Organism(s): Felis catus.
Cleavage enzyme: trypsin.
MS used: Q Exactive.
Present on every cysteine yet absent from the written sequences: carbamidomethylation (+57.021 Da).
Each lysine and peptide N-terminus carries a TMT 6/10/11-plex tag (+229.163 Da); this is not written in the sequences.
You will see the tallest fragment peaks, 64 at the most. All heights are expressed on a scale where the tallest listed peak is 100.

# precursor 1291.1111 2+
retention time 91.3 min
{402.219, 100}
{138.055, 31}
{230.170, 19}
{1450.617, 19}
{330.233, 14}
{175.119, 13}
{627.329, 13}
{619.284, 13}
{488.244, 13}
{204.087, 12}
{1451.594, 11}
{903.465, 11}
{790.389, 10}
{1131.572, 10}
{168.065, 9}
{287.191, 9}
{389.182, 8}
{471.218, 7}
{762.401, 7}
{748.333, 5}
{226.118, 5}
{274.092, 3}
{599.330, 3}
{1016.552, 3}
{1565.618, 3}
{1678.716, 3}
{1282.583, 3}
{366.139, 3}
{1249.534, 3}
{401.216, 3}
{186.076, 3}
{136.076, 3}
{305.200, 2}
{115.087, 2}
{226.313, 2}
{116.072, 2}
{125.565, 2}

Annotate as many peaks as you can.
175.12 = y(1) +R, 488.24 = y(4) +PSE, 619.28 = y(5) +M, 748.33 = y(6) +E, 1249.53 = y(10), 1450.62 = y(12) +SN, 1565.62 = y(13) +D, 1678.72 = y(14) +L, 287.19 = b(1) +G, 402.22 = b(2) +D, 627.33 = b(4) +PQ, 790.39 = b(5) +Y, 903.47 = b(6) +L, 1016.55 = b(7) +L, 1131.57 = b(8) +D, 471.22 = y(4)-17, 599.33 = a(4), 1282.58 = prec-17^2+, 226.12 = internal-PQ, 389.18 = internal-PQY, 136.08 = immonium Y, 230.17 = cleaved tag

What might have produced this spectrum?
GDPQYLLDSNSWVEEMPSER [high, 99%]